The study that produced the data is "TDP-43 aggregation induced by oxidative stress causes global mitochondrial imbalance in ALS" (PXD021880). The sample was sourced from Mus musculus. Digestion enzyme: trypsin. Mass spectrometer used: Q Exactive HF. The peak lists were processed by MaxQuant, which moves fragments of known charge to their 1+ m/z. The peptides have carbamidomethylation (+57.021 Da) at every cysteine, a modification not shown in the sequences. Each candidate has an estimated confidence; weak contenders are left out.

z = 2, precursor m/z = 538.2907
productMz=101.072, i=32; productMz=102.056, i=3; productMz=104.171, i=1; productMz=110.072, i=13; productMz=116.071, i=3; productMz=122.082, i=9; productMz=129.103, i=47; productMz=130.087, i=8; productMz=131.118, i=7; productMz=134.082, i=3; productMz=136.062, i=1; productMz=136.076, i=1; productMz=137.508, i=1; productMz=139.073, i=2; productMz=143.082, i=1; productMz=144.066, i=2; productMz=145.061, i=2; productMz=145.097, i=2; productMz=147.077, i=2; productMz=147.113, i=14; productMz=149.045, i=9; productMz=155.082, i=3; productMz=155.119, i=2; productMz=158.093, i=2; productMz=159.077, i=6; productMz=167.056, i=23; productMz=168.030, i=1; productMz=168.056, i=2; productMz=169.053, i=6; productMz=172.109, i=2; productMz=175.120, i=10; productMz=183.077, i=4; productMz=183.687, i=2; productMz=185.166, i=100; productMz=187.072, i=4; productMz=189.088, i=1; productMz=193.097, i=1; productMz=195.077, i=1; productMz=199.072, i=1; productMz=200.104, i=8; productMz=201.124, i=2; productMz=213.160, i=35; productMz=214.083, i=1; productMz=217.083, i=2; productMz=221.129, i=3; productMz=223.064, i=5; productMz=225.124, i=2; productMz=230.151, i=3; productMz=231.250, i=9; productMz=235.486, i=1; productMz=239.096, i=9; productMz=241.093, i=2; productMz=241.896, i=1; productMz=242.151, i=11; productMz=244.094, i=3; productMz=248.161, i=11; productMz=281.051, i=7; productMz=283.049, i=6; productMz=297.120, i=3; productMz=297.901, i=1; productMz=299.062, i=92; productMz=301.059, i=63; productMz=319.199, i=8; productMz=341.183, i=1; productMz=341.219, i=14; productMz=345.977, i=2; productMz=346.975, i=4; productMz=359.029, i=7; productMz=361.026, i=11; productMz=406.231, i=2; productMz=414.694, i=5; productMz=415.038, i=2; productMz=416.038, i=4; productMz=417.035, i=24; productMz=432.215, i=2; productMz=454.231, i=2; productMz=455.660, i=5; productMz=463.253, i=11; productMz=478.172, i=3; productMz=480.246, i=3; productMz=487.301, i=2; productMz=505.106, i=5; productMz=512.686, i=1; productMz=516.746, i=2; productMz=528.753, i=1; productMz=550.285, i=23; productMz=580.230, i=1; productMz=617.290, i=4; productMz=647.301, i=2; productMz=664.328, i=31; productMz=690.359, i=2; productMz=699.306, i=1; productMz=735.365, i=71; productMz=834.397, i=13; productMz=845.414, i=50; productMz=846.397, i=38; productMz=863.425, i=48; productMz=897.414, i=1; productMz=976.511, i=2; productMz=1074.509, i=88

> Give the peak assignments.
y1 147.113
y2 248.161
y3 319.199
y4 406.231
y5 463.253
y6 550.285
y7 664.328
y8 735.365
y9 863.425
y9 2+ 432.215
y10 976.511
b2 213.160
b3 341.219
y1-H2O 129.103
y1-NH3 130.087
y2-H2O 230.151
y7-NH3 647.301
y9-H2O 845.414
y9-NH3 846.397
y10-NH3 2+ 480.246
a2 185.166
int. SG 145.061
int. SA 159.077
int. QA-CO 172.109
int. QA 200.104
int. LQ 242.151
imm. Q 101.072

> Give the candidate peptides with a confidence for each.
VLQANSGSATK [0.99]

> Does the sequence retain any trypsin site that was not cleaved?
The peptide contains none.

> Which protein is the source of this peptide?
Meiosis regulator and mRNA stability factor 1 (Marf1, Q8BJ34), residues 632 to 642.

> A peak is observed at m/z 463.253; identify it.
The peak at m/z 463.253 comes from y5, that is, the last 5 residues (GSATK), charge 1+.

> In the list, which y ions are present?
y1, y2, y3, y4, y5, y6, y7, y8, y9 and y10.